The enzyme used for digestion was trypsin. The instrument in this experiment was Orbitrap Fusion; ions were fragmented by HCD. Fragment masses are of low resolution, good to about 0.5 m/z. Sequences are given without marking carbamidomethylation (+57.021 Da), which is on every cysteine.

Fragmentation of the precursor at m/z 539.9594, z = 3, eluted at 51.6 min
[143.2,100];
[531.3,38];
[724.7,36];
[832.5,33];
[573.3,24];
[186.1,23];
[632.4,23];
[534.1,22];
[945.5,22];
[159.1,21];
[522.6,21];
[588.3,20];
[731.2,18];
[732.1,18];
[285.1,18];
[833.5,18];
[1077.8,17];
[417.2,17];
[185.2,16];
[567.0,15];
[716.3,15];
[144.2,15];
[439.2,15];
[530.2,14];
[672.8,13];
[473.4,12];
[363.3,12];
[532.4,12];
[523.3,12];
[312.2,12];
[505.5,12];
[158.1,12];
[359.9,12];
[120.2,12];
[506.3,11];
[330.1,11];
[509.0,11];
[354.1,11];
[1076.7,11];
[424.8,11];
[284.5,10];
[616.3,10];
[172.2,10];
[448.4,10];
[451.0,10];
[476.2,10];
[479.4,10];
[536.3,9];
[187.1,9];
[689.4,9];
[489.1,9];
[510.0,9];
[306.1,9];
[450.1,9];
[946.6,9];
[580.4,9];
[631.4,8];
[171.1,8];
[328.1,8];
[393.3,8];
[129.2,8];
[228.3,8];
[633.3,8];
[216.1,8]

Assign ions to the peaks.
a(2) at 143.2, y(1)-17 at 158.1, b(2) at 171.1, y(4)-18^2+ at 228.3, b(3) at 285.1, y(4) or y(8)^2+ at 473.4, b(10)^2+ at 509.0, parent-18^3+ at 534.1, b(11)^2+ at 573.3, y(10)^2+ at 588.3, y(13)^2+ at 724.7, y(6) at 731.2, y(7) at 832.5, y(7) iso1 at 833.5, y(8) at 945.5, y(8) iso1 at 946.6, y(9) at 1076.7

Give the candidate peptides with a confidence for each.
* GINASVMLTEEAVKR (confidence 99%)